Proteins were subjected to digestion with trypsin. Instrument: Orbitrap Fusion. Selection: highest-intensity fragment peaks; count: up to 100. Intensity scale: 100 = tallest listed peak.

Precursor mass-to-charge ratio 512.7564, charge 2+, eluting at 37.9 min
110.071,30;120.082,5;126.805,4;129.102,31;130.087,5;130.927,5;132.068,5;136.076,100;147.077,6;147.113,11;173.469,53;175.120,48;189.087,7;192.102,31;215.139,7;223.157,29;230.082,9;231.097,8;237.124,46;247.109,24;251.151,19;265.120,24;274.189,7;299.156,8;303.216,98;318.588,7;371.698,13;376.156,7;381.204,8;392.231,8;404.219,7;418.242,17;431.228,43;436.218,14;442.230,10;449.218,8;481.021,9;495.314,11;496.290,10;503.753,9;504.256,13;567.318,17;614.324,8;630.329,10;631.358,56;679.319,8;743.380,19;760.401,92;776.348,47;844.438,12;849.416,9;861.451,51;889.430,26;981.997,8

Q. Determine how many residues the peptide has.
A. 8 amino acid residues.

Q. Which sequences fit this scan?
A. YTENVDKR [0.99]

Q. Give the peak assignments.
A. y1 +R at 175.12; y2 +K at 303.22; y3 +D at 418.24; y5 +NV at 631.36; y6 +E at 760.40; y7 +T at 861.45; y7^2 at 431.23; b2 +YT at 265.12; y5-NH3 at 614.32; y6-NH3 at 743.38; y6-H2O^2 at 371.70; b2-H2O at 247.11; b3-H2O at 376.16; a2 at 237.12; parent-H2O^2 at 503.75; int TE at 231.10; immonium Y at 136.08